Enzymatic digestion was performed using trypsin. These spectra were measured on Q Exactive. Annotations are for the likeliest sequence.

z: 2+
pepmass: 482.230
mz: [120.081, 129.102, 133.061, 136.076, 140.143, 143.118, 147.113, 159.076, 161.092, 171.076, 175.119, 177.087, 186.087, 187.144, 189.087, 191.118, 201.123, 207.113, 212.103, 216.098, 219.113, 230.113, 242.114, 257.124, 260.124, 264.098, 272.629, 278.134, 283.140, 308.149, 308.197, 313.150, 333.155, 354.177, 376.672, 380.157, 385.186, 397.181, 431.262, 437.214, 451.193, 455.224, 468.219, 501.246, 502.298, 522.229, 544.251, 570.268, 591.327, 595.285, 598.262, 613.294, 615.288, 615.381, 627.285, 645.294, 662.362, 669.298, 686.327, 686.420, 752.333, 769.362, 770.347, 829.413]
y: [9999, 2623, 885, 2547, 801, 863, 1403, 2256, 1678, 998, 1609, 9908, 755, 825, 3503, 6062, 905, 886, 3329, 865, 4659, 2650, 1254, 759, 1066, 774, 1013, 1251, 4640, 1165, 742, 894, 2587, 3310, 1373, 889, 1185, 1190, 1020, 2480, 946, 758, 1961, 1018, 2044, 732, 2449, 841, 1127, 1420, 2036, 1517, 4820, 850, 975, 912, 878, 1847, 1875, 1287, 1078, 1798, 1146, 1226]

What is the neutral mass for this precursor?
962.445 Da; that is (m/z − 1.00728) times 2.

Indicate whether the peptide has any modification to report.
No.

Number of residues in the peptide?
Number of residues: 10.

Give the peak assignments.
177.087 y2
278.134 y3
219.113 b2
333.155 b3
544.251 b5
615.288 b6
686.327 b7
159.076 y2-H2O
260.124 y3-H2O
613.294 y7-H2O
598.262 b6-NH3
669.298 b7-NH3
769.362 b8-H2O
770.347 b8-NH3
191.118 a2
161.092 int(TS-CO)
171.076 int(TS-H2O)
186.087 int(AN)
189.087 int(TS)
212.103 int(NP)
257.124 int(NAA)
283.140 int(ANP)
354.177 int(PNAA)
397.181 int(ANPN)
455.224 int(PNAAT)
120.081 imm(F)

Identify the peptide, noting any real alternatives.
1. FANPNAATSA (confidence 0.99)

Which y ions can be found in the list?
y2 and y3.

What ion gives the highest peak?
Peak at m/z 120.081, assigned imm(F): the immonium ion of phenylalanine.

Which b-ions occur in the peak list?
b2, b3, b5, b6 and b7.